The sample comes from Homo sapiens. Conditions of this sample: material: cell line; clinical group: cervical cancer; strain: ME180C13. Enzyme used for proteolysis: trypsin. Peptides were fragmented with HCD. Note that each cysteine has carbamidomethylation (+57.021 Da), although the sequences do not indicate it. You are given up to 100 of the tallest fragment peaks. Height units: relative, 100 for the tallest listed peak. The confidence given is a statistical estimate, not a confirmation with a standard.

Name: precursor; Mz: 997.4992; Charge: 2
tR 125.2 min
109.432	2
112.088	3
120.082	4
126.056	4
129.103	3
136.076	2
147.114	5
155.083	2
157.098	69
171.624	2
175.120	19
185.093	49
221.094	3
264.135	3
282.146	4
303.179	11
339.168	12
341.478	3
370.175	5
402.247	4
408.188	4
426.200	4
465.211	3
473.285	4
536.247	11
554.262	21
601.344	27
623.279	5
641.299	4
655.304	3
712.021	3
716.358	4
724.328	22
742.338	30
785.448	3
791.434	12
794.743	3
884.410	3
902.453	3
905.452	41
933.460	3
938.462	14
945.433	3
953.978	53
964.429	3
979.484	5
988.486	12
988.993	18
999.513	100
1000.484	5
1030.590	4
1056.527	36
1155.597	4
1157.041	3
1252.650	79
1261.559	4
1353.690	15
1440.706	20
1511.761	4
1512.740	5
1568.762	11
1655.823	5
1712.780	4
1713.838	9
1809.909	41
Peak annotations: 112.088 imm. R-17, 155.083 int. PG, 157.098 a2, 175.120 y1, 185.093 b2, 264.135 b3-18, 282.146 b3, 303.179 y2, 339.168 b4, 370.175 int. PGSGA, 402.247 y3, 408.188 b5-18, 426.200 b5, 465.211 b6-18, 473.285 y4, 536.247 b7-18, 554.262 b7, 601.344 y5, 623.279 b8-18, 724.328 b9-18, 742.338 b9, 902.453 y7, 905.452 y18^2, 938.462 b11, 953.978 y19^2, 988.486 precursor-18^2, 988.993 precursor-18^2 M+1, 999.513 y8, 1056.527 y9, 1155.597 y10, 1252.650 y11, 1353.690 y12, 1511.761 y14, 1655.823 y16, 1809.909 y18
Interpretation: SPPGSGASTPVGPWDQAVQR
Estimated probability: 99%
Modifications: none
Calculated monoisotopic mass: 1992.9654 Da